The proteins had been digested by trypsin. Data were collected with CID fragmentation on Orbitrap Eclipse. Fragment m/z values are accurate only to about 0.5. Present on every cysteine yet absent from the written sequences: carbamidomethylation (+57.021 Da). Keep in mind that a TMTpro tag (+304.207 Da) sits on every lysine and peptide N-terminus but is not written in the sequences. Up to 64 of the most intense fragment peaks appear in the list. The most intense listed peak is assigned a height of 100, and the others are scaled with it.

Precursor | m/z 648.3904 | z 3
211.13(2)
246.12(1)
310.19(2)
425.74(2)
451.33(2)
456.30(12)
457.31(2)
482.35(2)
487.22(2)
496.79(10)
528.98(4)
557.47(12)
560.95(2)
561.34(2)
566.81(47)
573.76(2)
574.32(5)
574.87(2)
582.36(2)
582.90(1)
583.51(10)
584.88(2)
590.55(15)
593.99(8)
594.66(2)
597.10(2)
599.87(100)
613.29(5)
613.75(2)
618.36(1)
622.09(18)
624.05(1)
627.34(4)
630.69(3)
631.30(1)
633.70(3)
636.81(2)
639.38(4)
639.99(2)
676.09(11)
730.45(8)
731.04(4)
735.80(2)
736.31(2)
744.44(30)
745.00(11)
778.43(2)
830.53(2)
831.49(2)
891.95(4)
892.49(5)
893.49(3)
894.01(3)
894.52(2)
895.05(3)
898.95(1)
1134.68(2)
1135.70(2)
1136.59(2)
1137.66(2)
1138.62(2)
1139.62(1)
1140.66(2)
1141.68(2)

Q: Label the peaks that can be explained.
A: 456.30 y4+ | 583.51 b5++ | 676.09 b7++ +AN | 744.44 b8++ +H | 496.79 b8+++ | 566.81 b10+++ +PL | 599.87 b11+++ +V | 457.31 y4+ 13C

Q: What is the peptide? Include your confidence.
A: KILSDANHPLVQ
Chance of being right: 0.99
Other candidates: -

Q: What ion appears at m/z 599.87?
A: It is b11+++ at m/z 599.87: the first 11 residues (KILSDANHPLV), charge 3+.

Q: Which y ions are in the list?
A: y4.

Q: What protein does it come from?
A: Succinate--CoA ligase [ADP-forming] subunit beta (sucC, A0A291QEH8), residues 362 to 373.